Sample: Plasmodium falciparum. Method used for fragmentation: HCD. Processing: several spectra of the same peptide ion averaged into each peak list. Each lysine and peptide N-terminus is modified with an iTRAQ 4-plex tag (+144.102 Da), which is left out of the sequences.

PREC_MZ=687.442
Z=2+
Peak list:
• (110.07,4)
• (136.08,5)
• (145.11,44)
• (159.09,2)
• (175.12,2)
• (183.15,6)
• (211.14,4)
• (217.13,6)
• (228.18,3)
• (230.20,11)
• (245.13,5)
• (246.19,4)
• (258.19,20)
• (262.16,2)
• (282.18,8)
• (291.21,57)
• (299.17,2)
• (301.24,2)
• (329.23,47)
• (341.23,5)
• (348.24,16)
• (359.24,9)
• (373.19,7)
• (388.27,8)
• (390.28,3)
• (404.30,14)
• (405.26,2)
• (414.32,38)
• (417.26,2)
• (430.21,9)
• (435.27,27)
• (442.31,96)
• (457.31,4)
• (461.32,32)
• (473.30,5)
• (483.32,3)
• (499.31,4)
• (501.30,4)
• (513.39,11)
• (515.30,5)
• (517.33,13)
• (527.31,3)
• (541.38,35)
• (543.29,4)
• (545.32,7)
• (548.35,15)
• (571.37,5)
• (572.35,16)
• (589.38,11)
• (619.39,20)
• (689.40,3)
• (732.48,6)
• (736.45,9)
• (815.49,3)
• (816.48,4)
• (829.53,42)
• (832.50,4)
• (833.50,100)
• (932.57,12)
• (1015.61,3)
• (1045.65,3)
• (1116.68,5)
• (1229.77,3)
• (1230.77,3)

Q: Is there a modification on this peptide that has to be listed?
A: Modifications to report: none.

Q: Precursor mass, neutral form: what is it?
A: 1372.869 Da, from (m/z − 1.00728) × 2.

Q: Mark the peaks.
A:
y6	833.50
b3	442.31
y1	291.21
b2	329.23
tag ion	145.11
a3	414.32
b4	541.38
y3	461.32
b1	258.19
y4-NH3	572.35
y2	404.30
y7	932.57
a1	230.20
y4	589.38
a4	513.39
internal-PFQG	430.21
y5	736.45
internal-PFQ	373.19
internal-PF-CO	217.13
internal-PF	245.13
y9	1116.68
y4-H2O	571.37
y6-NH3	816.48
internal-PFQGI	543.29
y8	1045.65
a2	301.24
y6^2	417.26
internal-QGI	299.17

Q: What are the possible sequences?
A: LALVPFQGIK, probability 99%

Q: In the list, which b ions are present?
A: b1, b2, b3 and b4.

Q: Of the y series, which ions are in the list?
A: y1, y2, y3, y4, y5, y6, y7, y8 and y9.